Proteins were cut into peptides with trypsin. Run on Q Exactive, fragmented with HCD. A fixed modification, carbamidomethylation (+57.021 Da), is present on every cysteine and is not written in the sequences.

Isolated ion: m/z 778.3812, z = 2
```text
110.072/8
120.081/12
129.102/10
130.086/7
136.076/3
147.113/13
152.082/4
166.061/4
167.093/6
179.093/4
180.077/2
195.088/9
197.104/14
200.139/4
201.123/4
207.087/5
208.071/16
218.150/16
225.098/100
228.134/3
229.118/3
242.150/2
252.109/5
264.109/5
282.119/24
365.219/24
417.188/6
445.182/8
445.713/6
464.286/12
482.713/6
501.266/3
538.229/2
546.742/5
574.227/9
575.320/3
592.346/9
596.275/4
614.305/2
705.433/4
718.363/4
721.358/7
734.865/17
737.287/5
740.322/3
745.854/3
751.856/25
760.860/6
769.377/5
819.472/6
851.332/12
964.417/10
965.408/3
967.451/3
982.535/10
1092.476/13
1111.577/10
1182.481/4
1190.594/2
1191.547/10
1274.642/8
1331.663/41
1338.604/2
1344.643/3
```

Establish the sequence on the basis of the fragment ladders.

Charge 2+ and m/z 778.3812 put the neutral mass of the precursor at 1554.748 Da.

y ladder from the C-terminus, baseline water + proton = 19.018:
y1 147.113: +128.095 = K
y2 218.150: +71.037 = A
y3 365.219: +147.069 = F
y4 464.286: +99.067 = V
y5 592.346: +128.060 = Q
y6 705.433: +113.087 = L/I
y7 819.472: +114.039 = N
y8 982.535: +163.063 = Y
y9 1111.577: +129.042 = E
y10 1274.642: +163.065 = Y
y11 1331.663: +57.021 = G
From the end of the y ladder to the whole peptide (MH+): 224.09 = maybe H + S; order not shown

Take a proton (1.007) as the start and read the b series from the N-terminus:
b2 225.098: +224.091 = maybe H + S; order not shown
b3 282.119: +57.021 = G
b4 445.182: +163.063 = Y
b5 574.227: +129.045 = E
b6 737.287: +163.060 = Y
b7 851.332: +114.045 = N
b8 964.417: +113.085 = L/I
b9 1092.476: +128.059 = Q
b10 1191.547: +99.071 = V
b11 1338.604: +147.057 = F
End of the b ladder to MH+ - H2O: 199.14 = maybe A + K; order not shown

Result: (224.091 Da)GYEYNLQVFAK, incomplete where a mass is shown. Each L may be isoleucine.

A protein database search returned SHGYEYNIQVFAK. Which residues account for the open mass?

SH accounts for the 224.091 gap (calc. 224.091).
Calculated mass 1554.747 Da; observed 1554.748 Da.

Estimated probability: 0.99
Peak identities: 110.072 = immonium H; 120.081 = immonium F; 129.102 = y1-H2O; 130.086 = y1-NH3; 136.076 = immonium Y; 147.113 = y1; 167.093 = internal-HG-CO; 195.088 = internal-HG; 197.104 = a2; 200.139 = y2-H2O; 201.123 = y2-NH3; 207.087 = b2-H2O; 218.150 = y2; 225.098 = b2; 228.134 = internal-NI; 242.150 = internal-IQ; 264.109 = b3-H2O; 282.119 = b3; 365.219 = y3; 417.188 = a4; 445.182 = b4; 464.286 = y4; 482.713 = b8++; 538.229 = b9-NH3++; 546.742 = b9++; 574.227 = b5; 575.320 = y5-NH3; 592.346 = y5; 596.275 = b10++; 705.433 = y6; 734.865 = y12++; 737.287 = b6; 769.377 = p-H2O++; 819.472 = y7; 851.332 = b7; 964.417 = b8; 982.535 = y8; 1092.476 = b9; 1111.577 = y9; 1191.547 = b10; 1274.642 = y10; 1331.663 = y11; 1338.604 = b11